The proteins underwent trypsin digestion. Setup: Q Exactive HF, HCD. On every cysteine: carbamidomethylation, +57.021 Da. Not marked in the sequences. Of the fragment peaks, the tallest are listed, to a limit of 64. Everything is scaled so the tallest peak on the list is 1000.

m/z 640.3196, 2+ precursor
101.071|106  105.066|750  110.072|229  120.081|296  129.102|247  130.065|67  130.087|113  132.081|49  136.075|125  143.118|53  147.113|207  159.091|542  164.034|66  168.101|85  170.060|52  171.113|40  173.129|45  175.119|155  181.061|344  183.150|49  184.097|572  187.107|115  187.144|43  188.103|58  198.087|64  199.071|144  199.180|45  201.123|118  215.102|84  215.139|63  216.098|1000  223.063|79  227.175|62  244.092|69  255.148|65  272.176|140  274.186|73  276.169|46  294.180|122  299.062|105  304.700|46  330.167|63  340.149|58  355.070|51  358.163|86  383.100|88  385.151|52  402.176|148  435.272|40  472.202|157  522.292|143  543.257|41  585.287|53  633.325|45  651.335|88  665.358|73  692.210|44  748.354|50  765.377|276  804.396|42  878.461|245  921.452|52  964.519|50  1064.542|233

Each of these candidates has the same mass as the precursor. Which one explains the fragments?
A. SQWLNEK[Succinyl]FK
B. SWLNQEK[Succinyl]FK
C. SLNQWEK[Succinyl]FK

A, sequence SQWLNEK[Succinyl]FK. Totals of matched b and y ions: 9 for A, 4 for B and 5 for C.

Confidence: 0.99
Ions assigned: imm(Q) (101.07); imm(F) (120.08); y1-H2O (129.10); y1-NH3 (130.09); y1 (147.11); imm(W) (159.09); a2 (188.10); b2-H2O (198.09); b2-NH3 (199.07); b2 (216.10); internal NE (244.09); y2-H2O (276.17); y2 (294.18); internal EK[Succinyl]-CO (330.17); internal EK[Succinyl]-H2O (340.15); internal EK[Succinyl] (358.16); b3-NH3 (385.15); b3 (402.18); internal NEK[Succinyl] (472.20); y3 (522.29); internal WLNE (543.26); internal LNEK[Succinyl] (585.29); y4-H2O (633.33); y4 (651.34); y5-NH3 (748.35); y5 (765.38); y6 (878.46); y7 (1064.54)